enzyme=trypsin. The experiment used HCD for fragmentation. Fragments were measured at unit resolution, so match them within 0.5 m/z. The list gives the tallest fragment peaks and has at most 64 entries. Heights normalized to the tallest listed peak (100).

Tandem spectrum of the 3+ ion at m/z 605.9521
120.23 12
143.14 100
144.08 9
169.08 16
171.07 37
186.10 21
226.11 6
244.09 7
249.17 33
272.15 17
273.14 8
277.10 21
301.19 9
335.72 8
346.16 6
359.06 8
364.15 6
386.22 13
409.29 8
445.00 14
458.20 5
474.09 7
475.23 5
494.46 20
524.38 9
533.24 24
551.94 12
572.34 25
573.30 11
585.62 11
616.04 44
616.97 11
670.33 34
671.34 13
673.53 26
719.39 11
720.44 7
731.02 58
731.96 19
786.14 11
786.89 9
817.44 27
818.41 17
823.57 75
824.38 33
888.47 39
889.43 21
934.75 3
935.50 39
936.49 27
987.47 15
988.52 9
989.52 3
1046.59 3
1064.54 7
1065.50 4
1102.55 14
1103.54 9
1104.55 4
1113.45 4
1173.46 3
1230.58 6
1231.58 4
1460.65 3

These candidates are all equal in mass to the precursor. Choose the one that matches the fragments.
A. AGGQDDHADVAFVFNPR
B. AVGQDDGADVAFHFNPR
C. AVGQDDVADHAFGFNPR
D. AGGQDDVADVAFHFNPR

Answer: B
The matched b and y ions number 6 for A, 21 for B, 10 for C and 15 for D.

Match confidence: 99%
Peak identities: imm(F) 120.23 | a2 143.14 | b2 171.07 | y2 272.15 | y5++ 335.72 | y3 386.22 | y6++ 409.29 | y7++ 445.00 | y8++ 494.46 | y4 533.24 | y9++ 551.94 | y11++ 616.04 | y5 670.33 | y5 M+1 671.34 | y12++ 673.53 | y13++ 731.02 | y6 817.44 | y6 M+1 818.41 | y15++ 823.57 | y7 888.47 | y7 M+1 889.43 | y8 987.47 | y8 M+1 988.52 | y9 1102.55 | y9 M+1 1103.54 | y10 1173.46 | y11 1230.58 | y11 M+1 1231.58 | y13 1460.65